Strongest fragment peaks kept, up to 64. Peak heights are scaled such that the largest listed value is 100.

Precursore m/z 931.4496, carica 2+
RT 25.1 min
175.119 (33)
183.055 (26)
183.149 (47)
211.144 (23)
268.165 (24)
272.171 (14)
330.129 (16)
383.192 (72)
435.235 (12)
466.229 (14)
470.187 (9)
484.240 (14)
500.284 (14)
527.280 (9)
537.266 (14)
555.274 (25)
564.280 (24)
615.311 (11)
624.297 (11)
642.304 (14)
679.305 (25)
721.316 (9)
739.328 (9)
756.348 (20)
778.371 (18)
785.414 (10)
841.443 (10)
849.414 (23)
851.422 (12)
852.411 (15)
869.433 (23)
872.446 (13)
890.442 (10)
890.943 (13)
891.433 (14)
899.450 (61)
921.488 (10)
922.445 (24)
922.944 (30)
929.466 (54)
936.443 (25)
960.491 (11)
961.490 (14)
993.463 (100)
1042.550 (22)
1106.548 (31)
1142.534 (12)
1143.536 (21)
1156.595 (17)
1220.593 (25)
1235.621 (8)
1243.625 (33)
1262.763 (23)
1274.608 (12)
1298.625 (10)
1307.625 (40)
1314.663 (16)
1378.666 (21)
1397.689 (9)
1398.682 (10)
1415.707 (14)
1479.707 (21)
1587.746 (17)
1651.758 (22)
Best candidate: PLGDTASNLGSAVDELM[Oxidation]R
Confidence: almost certain
Elemental formula: C76H128N22O30S | Calculated mass: 1860.8887 Da | Protein's organism: Homo sapiens | Precursor neutral mass: 1860.885 Da
Fragment ions:
175.119: y1+
183.149: a2+
211.144: b2+
268.165: b3+
383.192: b4+
435.235: y3+
466.229: b5-H2O+
484.240: b5+
500.284: y4-CH4SO+
527.280: a6+
537.266: b6-H2O+
555.274: b6+
564.280: y4+
615.311: y5-CH4SO+
624.297: b7-H2O+
642.304: b7+
679.305: y5+
739.328: b8-NH3+
756.348: b8+
778.371: y6+
785.414: y7-CH4SO+
841.443: a9+
849.414: y7+
851.422: b9-H2O+
852.411: b9-NH3+
869.433: b9+
872.446: y8-CH4SO+
899.450: precursor-CH4SO++
922.445: precursor-H2O++
922.944: precursor-NH3++
929.466: y9-CH4SO+
936.443: y8+
993.463: y9+
1042.550: y10-CH4SO+
1106.548: y10+
1156.595: y11-CH4SO+
1220.593: y11+
1243.625: y12-CH4SO+
1298.625: b14+
1307.625: y12+
1314.663: y13-CH4SO+
1378.666: y13+
1415.707: y14-CH4SO+
1479.707: y14+
1651.758: y16+

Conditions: The sample analysed here came from Homo sapiens. Conditions of this sample: run type: fraction series; strain: Jurkat; material: cell lysate; extract: ubiquitinated peptides (COFRADIC enrichment); method: Q Exactive. Fragmentation: HCD.